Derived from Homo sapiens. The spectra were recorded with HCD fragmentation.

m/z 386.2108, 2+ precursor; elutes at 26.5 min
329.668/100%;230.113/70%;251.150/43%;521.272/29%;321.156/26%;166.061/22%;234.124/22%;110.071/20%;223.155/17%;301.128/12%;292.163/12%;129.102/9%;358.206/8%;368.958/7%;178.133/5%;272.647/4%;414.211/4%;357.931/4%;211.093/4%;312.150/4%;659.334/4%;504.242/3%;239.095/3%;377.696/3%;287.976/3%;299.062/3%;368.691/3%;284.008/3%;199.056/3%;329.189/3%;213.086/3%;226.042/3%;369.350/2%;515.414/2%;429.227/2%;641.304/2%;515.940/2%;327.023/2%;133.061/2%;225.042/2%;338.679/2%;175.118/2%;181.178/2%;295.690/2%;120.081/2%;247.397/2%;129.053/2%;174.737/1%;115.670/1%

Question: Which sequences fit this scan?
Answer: LHYKPN
Assignment confidence: confident
Alternative assignments: nothing close

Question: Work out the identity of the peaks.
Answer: 133.061 [y1]; 230.113 [y2]; 358.206 [y3]; 521.272 [y4]; 329.668 [y5^2]; 251.150 [b2]; 414.211 [b3]; 213.086 [y2-NH3]; 504.242 [y4-NH3]; 641.304 [y5-NH3]; 321.156 [y5-NH3^2]; 223.155 [a2]; 377.696 [precursor-NH3^2]; 292.163 [YK internal]; 301.128 [HY internal]; 429.227 [HYK internal]; 110.071 [Imm-H]

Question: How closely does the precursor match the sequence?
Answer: The calculated m/z equals 386.2110; accordingly, the error equals -0.6 ppm.

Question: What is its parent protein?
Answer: Zinc finger protein 414 (ZNF414, Q96IQ9), residues 168 to 173.